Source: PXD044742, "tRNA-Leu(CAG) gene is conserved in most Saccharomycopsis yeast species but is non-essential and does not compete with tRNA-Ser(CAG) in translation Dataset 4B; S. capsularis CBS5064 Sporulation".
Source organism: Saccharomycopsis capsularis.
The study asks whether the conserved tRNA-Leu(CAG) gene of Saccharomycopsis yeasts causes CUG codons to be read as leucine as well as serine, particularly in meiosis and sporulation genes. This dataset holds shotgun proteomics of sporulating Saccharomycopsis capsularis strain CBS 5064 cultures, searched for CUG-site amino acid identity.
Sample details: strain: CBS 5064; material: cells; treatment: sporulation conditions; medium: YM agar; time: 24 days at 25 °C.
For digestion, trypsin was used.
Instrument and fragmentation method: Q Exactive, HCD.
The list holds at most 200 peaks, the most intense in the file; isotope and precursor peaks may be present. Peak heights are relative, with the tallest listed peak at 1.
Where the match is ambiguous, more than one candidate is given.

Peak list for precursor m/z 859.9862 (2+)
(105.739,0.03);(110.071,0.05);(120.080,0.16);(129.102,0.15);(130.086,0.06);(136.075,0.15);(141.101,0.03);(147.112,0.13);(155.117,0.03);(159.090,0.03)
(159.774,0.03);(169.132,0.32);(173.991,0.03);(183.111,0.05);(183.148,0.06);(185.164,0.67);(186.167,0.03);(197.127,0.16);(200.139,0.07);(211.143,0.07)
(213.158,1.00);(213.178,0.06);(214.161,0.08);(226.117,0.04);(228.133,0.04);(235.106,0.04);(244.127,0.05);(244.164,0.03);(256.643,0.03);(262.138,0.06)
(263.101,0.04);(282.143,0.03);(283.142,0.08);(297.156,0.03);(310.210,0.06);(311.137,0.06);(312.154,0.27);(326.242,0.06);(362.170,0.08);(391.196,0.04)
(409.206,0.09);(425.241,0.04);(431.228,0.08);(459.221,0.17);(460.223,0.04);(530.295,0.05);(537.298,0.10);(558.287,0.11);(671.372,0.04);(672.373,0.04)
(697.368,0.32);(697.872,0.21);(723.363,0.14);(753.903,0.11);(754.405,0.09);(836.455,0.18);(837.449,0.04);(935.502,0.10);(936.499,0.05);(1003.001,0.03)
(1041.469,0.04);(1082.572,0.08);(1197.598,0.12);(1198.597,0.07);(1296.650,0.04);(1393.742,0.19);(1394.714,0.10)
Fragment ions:
147.112 y1
262.138 y2
409.206 y3
537.298 y4
723.363 y6
836.455 y7
1082.572 y9
1197.598 y10
1393.742 y12
697.368 y12²⁺
753.903 y13²⁺
213.158 b2
326.242 b3
129.102 y1-H2O
130.086 y1-NH3
244.127 y2-H2O
391.196 y3-H2O
185.164 a2
169.132 internal PV-CO
183.148 internal LP-CO
197.127 internal PV
211.143 internal LP
235.106 internal DF-CO
263.101 internal DF
310.210 internal VLP
312.154 internal PVD
362.170 internal VDF
459.221 internal PVDF
558.287 internal PVDFV
671.372 internal PVDFVI
120.080 immonium F
186.167 a2 13C
214.161 b2 13C
460.223 internal PVDF 13C
697.872 y12²⁺ 13C
754.405 y13²⁺ 13C
1198.597 y10 13C
Candidates, best first:
  IVLPVDFVIADKFDK	confident
Calculated mass: 1717.9655 Da
Bonds covered: 10 of 14
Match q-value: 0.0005
Observed mass: 1717.958 Da
Order taken from the database: I1-V2, P4-V5, F7-V8, A10-D11